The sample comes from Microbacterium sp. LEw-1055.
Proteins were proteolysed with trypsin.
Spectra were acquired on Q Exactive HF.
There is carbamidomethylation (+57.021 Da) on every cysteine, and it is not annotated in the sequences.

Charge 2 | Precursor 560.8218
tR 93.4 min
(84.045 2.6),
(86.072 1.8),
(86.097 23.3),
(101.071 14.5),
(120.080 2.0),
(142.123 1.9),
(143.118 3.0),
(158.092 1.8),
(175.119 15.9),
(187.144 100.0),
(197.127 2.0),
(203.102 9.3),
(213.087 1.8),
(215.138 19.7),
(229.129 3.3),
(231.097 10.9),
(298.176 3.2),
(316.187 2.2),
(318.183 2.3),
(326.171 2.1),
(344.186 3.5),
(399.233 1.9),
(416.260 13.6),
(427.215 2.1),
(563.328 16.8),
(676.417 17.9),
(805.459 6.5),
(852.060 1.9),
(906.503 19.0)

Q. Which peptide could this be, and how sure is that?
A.
#1 TLTELFGLAR - 99%

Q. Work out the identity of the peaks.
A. 187.144 a2; 86.097 imm(L/I); 215.138 b2; 906.503 y8; 676.417 y6; 563.328 y5; 175.119 y1; 416.260 y4; 231.097 internal TE; 203.102 internal TE-CO; 805.459 y7; 229.129 y2-NH3; 298.176 b3-H2O; 84.045 imm(E-H2O); 318.183 internal LFG; 316.187 b3; 427.215 b4-H2O; 197.127 b2-H2O; 120.080 imm(F); 399.233 y4-NH3; 213.087 internal TE-H2O; 158.092 y1-NH3

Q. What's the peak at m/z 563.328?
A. m/z: 563.328 | Ion: y5 | Description: the last 5 residues (FGLAR), charge 1+

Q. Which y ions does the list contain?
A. y1, y4, y5, y6, y7 and y8.

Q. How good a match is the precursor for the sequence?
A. Calculation gives m/z 560.8217, hence an error of +0.2 ppm.

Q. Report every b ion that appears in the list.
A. b2 and b3.